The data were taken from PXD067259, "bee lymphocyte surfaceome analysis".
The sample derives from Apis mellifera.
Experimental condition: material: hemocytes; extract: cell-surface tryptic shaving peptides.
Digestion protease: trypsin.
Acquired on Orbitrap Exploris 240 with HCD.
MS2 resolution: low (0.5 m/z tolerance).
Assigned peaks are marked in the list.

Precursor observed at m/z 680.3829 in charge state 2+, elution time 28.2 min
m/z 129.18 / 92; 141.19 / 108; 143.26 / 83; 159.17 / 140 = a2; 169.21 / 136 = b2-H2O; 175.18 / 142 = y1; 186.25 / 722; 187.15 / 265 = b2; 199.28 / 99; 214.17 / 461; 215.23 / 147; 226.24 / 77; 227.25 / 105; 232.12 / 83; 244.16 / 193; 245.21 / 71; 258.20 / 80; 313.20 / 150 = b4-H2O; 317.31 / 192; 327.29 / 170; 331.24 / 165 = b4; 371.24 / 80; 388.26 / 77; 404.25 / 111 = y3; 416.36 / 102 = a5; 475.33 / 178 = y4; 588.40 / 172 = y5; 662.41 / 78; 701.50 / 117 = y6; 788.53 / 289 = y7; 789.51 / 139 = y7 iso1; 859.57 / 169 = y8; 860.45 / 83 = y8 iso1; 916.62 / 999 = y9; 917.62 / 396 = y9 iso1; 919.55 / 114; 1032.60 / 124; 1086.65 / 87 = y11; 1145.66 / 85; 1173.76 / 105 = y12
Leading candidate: VSSGIGASLLATQR - 0.99
Elemental formula: C57H102N18O20; Monoisotopic mass: 1358.7518 Da; Explained intensity: 55%; Bond coverage: 11 of 13; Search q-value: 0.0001; Taxon: Apis mellifera